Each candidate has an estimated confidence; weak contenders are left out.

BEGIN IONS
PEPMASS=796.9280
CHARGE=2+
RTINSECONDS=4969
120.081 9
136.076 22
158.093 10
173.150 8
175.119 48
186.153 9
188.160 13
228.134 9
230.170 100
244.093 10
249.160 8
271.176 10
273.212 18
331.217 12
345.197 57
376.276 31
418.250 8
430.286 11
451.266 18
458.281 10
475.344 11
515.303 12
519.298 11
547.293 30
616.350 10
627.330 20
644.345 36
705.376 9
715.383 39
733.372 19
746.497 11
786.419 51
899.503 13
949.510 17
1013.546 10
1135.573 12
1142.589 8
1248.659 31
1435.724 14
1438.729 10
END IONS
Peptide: (tmt)-DLGEAALNEYLR, 99%
Mods: a TMT 6/10/11-plex tag on the N-terminus; Molecular formula: C67[13C]4H114N17[15N]O23; Precursor mass error: +0.4 ppm; Matched intensity: 69%; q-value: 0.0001; Protein: Cytosolic 10-formyltetrahydrofolate dehydrogenase (Aldh1l1, Q8R0Y6); Taxon: Mus musculus; Observed mass: 1591.841 Da; Order not shown by the fragments: Y10-L11
Peak annotations: 175.119 (y(1)), 451.266 (y(3)), 949.510 (y(8)), 1135.573 (y(10)), 1248.659 (y(11)), 345.197 (b(1)), 458.281 (b(2)), 515.303 (b(3)), 644.345 (b(4)), 715.383 (b(5)), 786.419 (b(6)), 899.503 (b(7)), 1013.546 (b(8)), 1142.589 (b(9)), 158.093 (y(1)-NH3), 271.176 (y(2)-NH3), 430.286 (a(2)), 616.350 (a(4)), 228.134 (internal LN), 244.093 (internal NE), 136.076 (Imm-Y), 230.170 (intact tag)

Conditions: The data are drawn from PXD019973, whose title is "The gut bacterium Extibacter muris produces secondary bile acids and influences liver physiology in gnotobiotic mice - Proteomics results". Organism: Mus musculus. The sample: material: liver. The digestion used trypsin. Spectra from Q Exactive HF.